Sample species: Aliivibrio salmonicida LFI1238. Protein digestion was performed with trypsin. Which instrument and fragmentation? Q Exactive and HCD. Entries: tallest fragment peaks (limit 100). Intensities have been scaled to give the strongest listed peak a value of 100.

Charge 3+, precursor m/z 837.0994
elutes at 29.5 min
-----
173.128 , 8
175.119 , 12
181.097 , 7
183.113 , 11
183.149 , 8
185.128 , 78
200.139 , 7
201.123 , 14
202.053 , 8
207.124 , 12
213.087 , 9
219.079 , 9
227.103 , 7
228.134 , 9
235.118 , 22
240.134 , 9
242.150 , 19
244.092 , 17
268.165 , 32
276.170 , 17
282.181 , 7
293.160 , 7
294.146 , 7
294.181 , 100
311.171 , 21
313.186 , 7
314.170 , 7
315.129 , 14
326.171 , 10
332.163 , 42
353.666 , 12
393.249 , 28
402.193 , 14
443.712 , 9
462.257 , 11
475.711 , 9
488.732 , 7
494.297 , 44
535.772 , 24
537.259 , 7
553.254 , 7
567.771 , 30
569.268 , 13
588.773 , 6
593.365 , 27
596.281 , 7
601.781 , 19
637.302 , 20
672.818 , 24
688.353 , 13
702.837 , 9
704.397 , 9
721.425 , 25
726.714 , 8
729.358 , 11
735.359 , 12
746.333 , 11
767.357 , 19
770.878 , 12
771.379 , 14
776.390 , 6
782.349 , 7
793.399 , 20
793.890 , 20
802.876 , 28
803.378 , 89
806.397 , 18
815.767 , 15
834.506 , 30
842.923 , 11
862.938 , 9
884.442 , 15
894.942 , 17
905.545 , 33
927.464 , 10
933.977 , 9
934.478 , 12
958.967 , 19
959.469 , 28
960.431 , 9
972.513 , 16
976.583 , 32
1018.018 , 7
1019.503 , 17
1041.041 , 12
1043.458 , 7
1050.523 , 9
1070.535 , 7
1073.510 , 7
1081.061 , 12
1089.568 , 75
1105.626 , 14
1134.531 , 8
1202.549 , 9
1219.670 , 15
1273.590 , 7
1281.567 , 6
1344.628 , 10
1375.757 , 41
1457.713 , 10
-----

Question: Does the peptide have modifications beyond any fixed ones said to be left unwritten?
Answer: Yes. Present: oxidation on M3.

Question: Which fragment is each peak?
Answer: 173.128 [int. VT-CO], 183.113 [int. VT-H2O], 185.128 [b2], 200.139 [int. QV-CO], 201.123 [int. VT], 207.124 [int. PH-CO], 219.079 [int. AM[+15.9949]], 227.103 [int. PE], 228.134 [int. QV], 235.118 [int. PH], 242.150 [int. LQ], 244.092 [int. NE], 268.165 [b3-CH4SO], 276.170 [y2-H2O], 294.181 [y2], 313.186 [int. ALQ], 315.129 [int. NEA], 332.163 [b3], 393.249 [y3], 462.257 [int. PHAR], 494.297 [y4], 567.771 [b10²⁺], 593.365 [y5], 596.281 [b11²⁺], 688.353 [int. PHARPE], 702.837 [b13²⁺], 704.397 [y6-NH3], 721.425 [y6], 726.714 [y20³⁺], 767.357 [b14²⁺], 776.390 [b7-NH3], 802.876 [b15²⁺], 815.767 [precursor-CH4SO³⁺], 834.506 [y7], 894.942 [b17²⁺], 905.545 [y8], 958.967 [b18²⁺], 959.469 [b18²⁺+i], 972.513 [y18²⁺], 976.583 [y9], 1019.503 [b9], 1041.041 [y19²⁺], 1070.535 [b10-CH4SO], 1081.061 [y20-NH3²⁺], 1089.568 [y20²⁺], 1105.626 [y10], 1134.531 [b10], 1219.670 [y11], 1273.590 [b12-NH3], 1375.757 [y13]

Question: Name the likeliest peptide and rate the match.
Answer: IAM[+15.9949]PHARPEDGVNEAALQVTVFK
Est. probability: 99%